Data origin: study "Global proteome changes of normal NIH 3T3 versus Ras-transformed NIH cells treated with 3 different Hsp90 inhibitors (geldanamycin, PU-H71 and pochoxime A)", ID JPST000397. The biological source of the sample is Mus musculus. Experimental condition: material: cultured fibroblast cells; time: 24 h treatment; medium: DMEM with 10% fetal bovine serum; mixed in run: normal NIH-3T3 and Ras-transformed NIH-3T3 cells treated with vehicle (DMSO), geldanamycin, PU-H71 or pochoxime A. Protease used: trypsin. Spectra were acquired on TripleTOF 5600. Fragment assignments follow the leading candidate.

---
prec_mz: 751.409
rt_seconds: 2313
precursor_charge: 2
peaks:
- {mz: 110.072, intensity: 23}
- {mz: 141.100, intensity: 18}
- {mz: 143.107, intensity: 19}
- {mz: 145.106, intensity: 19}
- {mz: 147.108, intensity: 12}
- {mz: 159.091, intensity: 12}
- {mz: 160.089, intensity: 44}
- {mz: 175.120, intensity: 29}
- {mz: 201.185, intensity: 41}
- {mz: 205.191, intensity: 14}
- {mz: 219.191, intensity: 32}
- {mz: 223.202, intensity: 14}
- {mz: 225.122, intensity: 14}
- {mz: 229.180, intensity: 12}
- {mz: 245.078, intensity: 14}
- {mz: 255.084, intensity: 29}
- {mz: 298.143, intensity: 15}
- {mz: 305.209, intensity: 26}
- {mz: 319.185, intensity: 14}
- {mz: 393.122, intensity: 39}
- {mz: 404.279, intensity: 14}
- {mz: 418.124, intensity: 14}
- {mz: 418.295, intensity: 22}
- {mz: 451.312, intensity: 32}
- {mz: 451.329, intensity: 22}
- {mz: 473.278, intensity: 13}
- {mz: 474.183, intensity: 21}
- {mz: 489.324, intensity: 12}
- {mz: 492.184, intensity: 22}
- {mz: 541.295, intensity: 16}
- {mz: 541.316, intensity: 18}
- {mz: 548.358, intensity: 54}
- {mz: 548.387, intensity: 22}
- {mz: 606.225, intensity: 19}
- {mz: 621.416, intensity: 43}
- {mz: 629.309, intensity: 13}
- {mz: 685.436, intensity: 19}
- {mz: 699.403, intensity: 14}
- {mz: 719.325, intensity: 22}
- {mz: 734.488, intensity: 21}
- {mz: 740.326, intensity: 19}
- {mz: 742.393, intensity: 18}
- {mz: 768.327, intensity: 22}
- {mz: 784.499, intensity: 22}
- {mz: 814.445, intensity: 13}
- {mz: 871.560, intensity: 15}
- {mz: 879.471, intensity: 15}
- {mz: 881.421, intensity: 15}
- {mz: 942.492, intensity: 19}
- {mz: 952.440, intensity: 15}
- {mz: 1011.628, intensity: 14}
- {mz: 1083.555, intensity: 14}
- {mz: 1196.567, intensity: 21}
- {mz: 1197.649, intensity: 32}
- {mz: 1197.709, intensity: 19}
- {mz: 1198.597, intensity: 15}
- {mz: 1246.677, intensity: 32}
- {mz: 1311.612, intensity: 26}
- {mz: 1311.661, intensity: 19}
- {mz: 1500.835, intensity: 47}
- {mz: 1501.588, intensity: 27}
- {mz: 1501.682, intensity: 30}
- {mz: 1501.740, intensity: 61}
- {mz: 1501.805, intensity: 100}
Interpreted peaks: 451.312 is y(1) +K[iTRAQ8plex], 621.416 is y(3) +AV, 734.488 is y(4) +L, 871.560 is y(5) +H, 768.327 is b(6), 881.421 is b(7) +L, 952.440 is b(8) +A, 225.122 is b(2)-H2O, 740.326 is a(6), 742.393 is precursor-H2O^2, 110.072 is Imm-H, 159.091 is Imm-W, 305.209 is whole tag
What it could be:
1. [Acetyl]-SLSDWHLAVK[iTRAQ8plex] | 0.90
Chemical formula: C62[13C]7H108N17[15N]O19; Monoisotopic mass: 1500.8243 Da; Bond coverage: 5 of 9; Neutral mass: 1500.803 Da; Order not fixed by the main ion series: S1-W5